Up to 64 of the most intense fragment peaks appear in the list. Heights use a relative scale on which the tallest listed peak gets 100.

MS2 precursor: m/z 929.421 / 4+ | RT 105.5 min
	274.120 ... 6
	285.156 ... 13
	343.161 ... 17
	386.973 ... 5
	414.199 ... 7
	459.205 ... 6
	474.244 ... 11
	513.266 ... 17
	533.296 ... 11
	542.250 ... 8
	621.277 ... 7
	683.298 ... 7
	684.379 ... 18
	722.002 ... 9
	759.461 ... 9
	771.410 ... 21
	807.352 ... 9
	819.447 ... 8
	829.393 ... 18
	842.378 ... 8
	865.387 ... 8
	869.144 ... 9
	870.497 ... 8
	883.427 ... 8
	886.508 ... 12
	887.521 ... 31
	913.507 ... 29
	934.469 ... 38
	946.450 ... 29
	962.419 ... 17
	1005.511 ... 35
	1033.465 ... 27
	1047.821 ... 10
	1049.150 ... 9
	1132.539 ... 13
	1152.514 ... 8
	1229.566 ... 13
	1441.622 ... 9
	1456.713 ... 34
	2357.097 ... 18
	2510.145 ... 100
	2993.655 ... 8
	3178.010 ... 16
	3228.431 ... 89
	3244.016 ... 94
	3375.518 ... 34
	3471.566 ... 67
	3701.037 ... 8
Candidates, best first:
#1 AATPFSGSWYHPSYPSSYAGAWNSHAYSPLGGGAGR	highly likely, 90%
Mods: none | Explained intensity: 38% | Protein's organism: Rattus norvegicus | Observed mass: 3713.655 Da | Residues whose order the peaks leave open: A1-T3, P4-H11, P12-P15, Y18-A19, G20-H25, P29-L30, G31-R36
Peak annotations: 285.16 int LGGG, 474.24 y6, 684.38 y8, 771.41 y9, 829.39 y17²⁺, 934.47 y10, 946.45 y19²⁺, 1005.51 y11, 1033.47 y21²⁺, 2510.15 y25, 3471.57 y33

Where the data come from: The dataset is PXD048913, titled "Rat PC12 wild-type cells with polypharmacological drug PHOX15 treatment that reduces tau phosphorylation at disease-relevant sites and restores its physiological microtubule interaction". Species sampled: Rattus norvegicus. The sample was digested using trypsin. Data acquired on Q Exactive.